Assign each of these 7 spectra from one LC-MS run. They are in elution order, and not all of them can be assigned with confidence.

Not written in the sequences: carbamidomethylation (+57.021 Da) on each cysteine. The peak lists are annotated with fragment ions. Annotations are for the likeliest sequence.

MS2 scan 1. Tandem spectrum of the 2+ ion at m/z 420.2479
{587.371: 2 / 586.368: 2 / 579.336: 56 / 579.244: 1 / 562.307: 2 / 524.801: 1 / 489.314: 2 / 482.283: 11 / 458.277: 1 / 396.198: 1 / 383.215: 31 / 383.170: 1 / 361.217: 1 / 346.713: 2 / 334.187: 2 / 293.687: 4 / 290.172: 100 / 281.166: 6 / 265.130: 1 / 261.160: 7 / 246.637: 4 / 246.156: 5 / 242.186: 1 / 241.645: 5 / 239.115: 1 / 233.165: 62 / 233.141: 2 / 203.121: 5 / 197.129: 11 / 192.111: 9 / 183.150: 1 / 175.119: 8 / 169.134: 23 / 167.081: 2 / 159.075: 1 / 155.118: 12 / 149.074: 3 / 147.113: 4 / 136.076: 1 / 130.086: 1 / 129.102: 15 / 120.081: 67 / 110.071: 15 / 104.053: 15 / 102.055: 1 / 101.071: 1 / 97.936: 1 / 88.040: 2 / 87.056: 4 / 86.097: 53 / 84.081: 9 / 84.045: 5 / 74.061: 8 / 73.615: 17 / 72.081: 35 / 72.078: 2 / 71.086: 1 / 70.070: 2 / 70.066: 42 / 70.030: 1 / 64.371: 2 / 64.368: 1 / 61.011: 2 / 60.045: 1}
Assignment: no reliable match
Precursor neutral mass: 838.481 Da

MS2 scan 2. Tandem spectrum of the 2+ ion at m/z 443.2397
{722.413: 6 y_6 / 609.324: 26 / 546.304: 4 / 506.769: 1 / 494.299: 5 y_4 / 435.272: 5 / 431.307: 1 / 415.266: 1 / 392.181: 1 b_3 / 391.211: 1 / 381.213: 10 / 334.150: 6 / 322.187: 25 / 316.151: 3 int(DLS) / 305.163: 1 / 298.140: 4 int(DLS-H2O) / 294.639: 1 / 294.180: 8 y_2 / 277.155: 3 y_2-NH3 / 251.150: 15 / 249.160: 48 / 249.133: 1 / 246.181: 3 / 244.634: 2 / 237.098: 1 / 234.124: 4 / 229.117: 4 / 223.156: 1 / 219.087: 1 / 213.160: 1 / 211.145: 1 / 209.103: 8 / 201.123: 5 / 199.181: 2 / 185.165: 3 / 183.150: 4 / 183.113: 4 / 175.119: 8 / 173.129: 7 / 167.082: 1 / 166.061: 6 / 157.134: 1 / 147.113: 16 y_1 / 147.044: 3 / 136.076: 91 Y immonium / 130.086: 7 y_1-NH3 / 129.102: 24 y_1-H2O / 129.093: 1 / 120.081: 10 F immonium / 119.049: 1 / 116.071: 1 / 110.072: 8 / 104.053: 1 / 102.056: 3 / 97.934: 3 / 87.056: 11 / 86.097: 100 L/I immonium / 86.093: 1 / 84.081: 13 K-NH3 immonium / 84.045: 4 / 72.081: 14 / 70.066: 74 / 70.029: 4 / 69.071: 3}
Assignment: YDLSLFK
Match confidence: 0.25
Precursor neutral mass: 884.465 Da

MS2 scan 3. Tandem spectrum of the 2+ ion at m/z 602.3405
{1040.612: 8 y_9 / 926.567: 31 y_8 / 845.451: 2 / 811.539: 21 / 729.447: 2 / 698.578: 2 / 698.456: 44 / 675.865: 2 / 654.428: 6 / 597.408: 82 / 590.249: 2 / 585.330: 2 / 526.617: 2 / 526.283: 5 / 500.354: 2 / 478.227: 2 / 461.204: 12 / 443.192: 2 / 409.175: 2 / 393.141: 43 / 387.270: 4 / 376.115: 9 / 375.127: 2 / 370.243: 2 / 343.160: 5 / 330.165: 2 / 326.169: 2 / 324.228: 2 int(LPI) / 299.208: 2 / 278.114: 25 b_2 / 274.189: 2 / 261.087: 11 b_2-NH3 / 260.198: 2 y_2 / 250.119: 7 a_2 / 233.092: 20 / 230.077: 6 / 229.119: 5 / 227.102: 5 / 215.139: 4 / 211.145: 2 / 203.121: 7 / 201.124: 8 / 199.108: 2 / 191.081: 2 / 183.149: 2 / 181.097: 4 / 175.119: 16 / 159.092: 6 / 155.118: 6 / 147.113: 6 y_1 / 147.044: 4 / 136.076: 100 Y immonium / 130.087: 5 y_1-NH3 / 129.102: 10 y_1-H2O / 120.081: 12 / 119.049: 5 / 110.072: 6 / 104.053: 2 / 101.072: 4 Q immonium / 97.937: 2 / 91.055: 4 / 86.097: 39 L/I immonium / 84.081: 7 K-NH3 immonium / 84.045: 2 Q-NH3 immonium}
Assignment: YNQNLPITLK
Match confidence: 0.35
Precursor neutral mass: 1202.666 Da

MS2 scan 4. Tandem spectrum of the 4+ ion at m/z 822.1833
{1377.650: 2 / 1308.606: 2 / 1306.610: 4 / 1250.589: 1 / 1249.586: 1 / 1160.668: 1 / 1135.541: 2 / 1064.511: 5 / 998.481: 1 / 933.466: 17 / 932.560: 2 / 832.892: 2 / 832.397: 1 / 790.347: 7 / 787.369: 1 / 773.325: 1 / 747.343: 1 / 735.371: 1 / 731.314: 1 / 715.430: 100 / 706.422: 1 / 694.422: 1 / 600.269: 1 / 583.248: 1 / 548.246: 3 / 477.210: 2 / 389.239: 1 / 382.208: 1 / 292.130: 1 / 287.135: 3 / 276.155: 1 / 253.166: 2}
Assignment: no peptide assigned
Precursor neutral mass: 3284.704 Da

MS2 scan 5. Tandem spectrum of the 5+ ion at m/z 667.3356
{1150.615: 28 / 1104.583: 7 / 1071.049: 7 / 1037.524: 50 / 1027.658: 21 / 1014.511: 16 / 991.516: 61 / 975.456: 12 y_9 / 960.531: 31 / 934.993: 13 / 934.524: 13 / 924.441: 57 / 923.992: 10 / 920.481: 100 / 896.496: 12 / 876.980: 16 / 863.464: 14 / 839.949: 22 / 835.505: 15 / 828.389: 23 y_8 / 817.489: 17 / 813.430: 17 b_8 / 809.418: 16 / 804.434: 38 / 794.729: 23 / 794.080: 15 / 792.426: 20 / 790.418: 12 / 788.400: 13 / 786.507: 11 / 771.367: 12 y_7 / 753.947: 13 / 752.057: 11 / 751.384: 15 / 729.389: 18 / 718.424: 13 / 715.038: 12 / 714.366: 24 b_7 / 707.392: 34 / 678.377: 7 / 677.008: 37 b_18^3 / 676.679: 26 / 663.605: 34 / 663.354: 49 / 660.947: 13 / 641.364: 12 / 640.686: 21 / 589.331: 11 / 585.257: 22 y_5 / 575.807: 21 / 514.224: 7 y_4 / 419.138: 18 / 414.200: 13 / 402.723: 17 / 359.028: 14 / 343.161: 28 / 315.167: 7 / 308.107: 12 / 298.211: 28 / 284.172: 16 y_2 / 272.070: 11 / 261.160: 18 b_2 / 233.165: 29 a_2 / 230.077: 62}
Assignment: IFTGHSAVVEDVSWHLLHESLFGSVADDHK
Match confidence: 0.90
Share of listed intensity explained: 16%
Cleavages seen: 10 of 29
Precursor neutral mass: 3331.642 Da

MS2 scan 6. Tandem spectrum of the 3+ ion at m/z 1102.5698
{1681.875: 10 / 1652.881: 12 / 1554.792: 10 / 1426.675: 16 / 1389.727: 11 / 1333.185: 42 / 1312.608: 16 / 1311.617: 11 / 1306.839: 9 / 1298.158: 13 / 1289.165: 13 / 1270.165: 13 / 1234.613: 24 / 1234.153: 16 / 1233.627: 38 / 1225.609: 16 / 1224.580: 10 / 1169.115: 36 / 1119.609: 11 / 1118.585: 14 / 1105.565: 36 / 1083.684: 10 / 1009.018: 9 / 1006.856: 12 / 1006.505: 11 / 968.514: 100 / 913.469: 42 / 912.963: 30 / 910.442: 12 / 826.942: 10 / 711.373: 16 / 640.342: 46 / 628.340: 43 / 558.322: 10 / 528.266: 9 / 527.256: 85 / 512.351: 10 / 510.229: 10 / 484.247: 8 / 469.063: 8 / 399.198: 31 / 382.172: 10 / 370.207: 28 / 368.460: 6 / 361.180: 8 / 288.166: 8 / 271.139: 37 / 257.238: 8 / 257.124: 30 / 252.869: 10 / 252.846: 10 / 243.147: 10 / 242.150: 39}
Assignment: unidentified
Precursor neutral mass: 3304.688 Da

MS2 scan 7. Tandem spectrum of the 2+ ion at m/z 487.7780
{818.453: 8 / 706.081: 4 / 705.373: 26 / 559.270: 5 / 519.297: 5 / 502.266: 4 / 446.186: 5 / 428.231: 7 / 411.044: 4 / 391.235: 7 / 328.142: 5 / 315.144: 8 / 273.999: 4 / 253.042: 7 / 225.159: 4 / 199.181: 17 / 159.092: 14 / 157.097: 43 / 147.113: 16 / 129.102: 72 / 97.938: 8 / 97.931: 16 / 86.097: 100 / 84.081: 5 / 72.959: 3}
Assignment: no confident match
Precursor neutral mass: 973.541 Da

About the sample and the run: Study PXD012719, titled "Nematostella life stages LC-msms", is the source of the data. Sample species: Nematostella vectensis. Digestion enzyme: trypsin. The measurements used Q Exactive as the mass spectrometer and HCD for fragmentation.